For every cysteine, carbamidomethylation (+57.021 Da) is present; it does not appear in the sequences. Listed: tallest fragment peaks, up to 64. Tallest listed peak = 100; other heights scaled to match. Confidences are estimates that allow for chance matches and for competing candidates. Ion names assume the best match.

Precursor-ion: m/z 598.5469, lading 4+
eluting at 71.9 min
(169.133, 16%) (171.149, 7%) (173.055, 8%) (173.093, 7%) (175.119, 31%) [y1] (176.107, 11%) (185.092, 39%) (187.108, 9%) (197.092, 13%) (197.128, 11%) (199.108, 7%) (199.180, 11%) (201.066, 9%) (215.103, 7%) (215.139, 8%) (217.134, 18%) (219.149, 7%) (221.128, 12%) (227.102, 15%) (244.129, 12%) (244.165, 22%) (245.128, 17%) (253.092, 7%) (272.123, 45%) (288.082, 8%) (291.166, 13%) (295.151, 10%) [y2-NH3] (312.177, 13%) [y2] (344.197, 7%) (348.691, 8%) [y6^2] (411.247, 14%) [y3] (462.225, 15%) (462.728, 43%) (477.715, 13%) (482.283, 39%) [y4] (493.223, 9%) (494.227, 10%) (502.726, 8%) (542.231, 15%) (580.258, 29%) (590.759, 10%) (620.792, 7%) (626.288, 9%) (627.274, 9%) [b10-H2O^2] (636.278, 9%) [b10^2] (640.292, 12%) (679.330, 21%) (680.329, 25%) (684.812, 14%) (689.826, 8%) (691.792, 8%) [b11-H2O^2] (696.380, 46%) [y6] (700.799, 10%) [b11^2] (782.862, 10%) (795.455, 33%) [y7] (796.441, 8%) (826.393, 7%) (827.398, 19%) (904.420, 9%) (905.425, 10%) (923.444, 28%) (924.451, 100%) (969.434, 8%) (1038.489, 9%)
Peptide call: W(diox)VHDQHLHADEPVVVDAVHR
Confidence: speculative, 35%
Competing matches: something else, fair, 65%
Measured neutral mass: 2390.158 Da

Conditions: The study's record names Caenorhabditis elegans and Homo sapiens. Proteins were subjected to digestion with trypsin. The peptide ions were fragmented by HCD; the mass spectrometer was Q Exactive HF.